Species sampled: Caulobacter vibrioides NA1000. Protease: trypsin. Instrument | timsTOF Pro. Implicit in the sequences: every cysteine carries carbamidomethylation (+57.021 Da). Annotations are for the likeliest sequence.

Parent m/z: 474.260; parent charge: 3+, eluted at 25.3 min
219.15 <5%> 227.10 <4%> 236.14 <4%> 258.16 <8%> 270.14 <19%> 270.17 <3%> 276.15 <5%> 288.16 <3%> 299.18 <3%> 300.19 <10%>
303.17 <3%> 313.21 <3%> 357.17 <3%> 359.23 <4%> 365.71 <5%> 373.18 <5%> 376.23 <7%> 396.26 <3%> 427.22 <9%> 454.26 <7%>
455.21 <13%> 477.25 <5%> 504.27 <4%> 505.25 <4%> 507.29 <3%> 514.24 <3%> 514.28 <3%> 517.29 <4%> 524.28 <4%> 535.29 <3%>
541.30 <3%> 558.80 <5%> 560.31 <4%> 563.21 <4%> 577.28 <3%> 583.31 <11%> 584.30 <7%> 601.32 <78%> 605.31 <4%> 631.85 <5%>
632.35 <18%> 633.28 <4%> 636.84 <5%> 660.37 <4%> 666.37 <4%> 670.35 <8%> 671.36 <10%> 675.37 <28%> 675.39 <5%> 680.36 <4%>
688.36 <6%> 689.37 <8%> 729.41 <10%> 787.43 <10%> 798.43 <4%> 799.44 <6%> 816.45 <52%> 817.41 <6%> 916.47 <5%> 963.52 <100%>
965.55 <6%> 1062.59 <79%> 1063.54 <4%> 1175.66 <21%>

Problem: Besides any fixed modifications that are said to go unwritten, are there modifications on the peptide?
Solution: No.

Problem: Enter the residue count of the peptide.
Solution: 13 residues long.

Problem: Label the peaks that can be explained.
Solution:
| m/z | ion |
|---|---|
| 276.15 | y2 |
| 288.16 | int SSI |
| 300.19 | int SIV |
| 454.26 | int KPEV |
| 455.21 | int PEVE |
| 504.27 | y4 |
| 583.31 | y5-H2O |
| 601.32 | y5 |
| 631.85 | y11^2+ |
| 675.37 | y12^2+ |
| 729.41 | y6 |
| 816.45 | y7 |
| 963.52 | y8 |
| 1062.59 | y9 |
| 1175.66 | y10 |

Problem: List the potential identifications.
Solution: ASSIVFSKPEVEK (prob. 0.99)

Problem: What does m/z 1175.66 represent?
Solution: That's y10 at m/z 1175.66, in other words the last 10 residues (IVFSKPEVEK), charge 1+.

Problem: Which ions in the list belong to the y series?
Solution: y2, y4, y5, y6, y7, y8, y9, y10, y11 and y12.